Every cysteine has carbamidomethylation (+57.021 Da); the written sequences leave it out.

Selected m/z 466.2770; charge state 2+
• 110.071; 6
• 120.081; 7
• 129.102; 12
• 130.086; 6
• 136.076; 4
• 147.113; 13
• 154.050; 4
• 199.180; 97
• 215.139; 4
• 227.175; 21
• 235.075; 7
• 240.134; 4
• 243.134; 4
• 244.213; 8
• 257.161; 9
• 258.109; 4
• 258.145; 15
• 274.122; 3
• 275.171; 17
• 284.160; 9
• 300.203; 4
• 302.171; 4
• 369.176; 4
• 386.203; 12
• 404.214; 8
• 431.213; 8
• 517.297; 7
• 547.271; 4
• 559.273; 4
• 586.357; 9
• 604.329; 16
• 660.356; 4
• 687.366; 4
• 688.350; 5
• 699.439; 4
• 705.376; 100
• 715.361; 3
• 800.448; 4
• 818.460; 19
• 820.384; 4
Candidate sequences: {"IITSLEQK": "99%"}
Error: +0.9 ppm; Explained intensity: 82%; Bond coverage: 7 of 7; Order not fixed by the main ion series: none
Annotation: {"705.376": "y6", "199.180": "a2", "227.175": "b2", "818.460": "y7", "275.171": "y2", "604.329": "y5", "258.145": "y2-NH3", "147.113": "y1", "129.102": "y1-H2O", "386.203": "y3-H2O", "284.160": "int(ITS-H2O)", "257.161": "y2-H2O", "431.213": "int(TSLE)", "404.214": "y3", "517.297": "y4", "130.086": "y1-NH3", "688.350": "y6-NH3", "243.134": "int(LE)", "687.366": "y6-H2O", "800.448": "y7-H2O", "302.171": "int(ITS)", "215.139": "int(IT)", "258.109": "int(EQ)"}

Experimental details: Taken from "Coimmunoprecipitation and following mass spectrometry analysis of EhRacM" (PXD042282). Sample species: Entamoeba histolytica HM-1:IMSS. The sample: strain: HM-1:IMSS; material: trophozoites; genotype: empty vector (pEhEx-HA mock); treatment: DSP crosslinking; medium: BIS medium; extract: anti-HA co-immunoprecipitation eluate. Proteolysis was carried out with trypsin. The instrument used was Orbitrap Fusion Lumos.